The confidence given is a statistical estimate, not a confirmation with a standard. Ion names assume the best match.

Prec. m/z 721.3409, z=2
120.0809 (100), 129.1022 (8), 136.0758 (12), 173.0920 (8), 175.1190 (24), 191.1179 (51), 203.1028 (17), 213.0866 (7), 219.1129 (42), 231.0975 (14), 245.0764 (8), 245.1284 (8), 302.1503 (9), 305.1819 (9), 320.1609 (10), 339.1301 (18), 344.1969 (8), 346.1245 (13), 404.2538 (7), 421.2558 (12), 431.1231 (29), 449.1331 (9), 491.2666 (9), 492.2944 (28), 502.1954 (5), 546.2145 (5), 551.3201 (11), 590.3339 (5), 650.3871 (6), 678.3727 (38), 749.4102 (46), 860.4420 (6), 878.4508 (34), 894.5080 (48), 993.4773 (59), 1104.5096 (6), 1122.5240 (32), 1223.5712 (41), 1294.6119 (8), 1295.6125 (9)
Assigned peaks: 120.0809 is immonium F, 173.0920 is int AT, 175.1190 is y_1, 191.1179 is a_2, 203.1028 is int TE-CO, 213.0866 is int TE-H2O, 219.1129 is b_2, 231.0975 is int TE, 245.0764 is int ED, 302.1503 is b_3-H2O, 320.1609 is b_3, 346.1245 is int TED, 421.2558 is y_3, 492.2944 is y_4, 502.1954 is int DEAW, 546.2145 is b_5-H2O, 678.3727 is y_5, 749.4102 is y_6, 860.4420 is y_7-H2O, 878.4508 is y_7, 993.4773 is y_8, 1104.5096 is y_9-H2O, 1122.5240 is y_9, 1223.5712 is y_10, 1294.6119 is y_11, 1295.6125 is y_11 iso1
Shortlist:
- FATEDEAWAFVR [99%]
Calculated mass: 1440.6674 Da | Precursor mass error: -0.1 ppm | Explained intensity: 77% | Bonds covered: 10 of 11 | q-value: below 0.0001 | Neutral mass: 1440.667 Da | Order not fixed by the main ion series: F10-V11

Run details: The sample material stems from Homo sapiens. Sample details: strain: MDA-MB-231; material: cell lysate; extract: RNA pull-down with biotinylated antisense probe, on-bead tryptic digest. The peptides result from digestion with trypsin. Fragmentation: HCD; instrument: Orbitrap Exploris 480.